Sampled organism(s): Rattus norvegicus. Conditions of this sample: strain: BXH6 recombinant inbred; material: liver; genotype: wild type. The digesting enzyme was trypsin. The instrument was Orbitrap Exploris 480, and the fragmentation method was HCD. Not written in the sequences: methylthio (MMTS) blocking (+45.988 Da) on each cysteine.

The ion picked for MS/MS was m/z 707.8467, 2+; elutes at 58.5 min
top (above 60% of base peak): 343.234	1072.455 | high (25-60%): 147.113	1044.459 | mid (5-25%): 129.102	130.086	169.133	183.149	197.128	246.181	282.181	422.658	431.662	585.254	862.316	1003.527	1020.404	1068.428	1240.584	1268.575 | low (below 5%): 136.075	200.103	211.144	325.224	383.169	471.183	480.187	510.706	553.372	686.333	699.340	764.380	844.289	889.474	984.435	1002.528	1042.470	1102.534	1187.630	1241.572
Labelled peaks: 147.113 [y1], 246.181 [y2], 343.234 [y3], 553.372 [y5], 383.169 [b3], 862.316 [b7], 431.662 [b7^2+], 480.187 [b8^2+], 1072.455 [b9], 585.254 [b10^2+], 1268.575 [b11], 129.102 [y1-H2O], 130.086 [y1-NH3], 325.224 [y3-H2O], 422.658 [b7-H2O^2+], 471.183 [b8-H2O^2+], 1044.459 [a9], 1240.584 [a11], 169.133 [PV-CO internal], 183.149 [PI-CO internal], 197.128 [PV internal], 211.144 [PI internal]
Likeliest peptide: [Gln->pyro-Glu]-QRDQTCTPIPVK 99%
Molecular formula: C59H99N17O19S2 | Mass error: +3.1 ppm | Matched intensity: 83% | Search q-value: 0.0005 | Species: Rattus norvegicus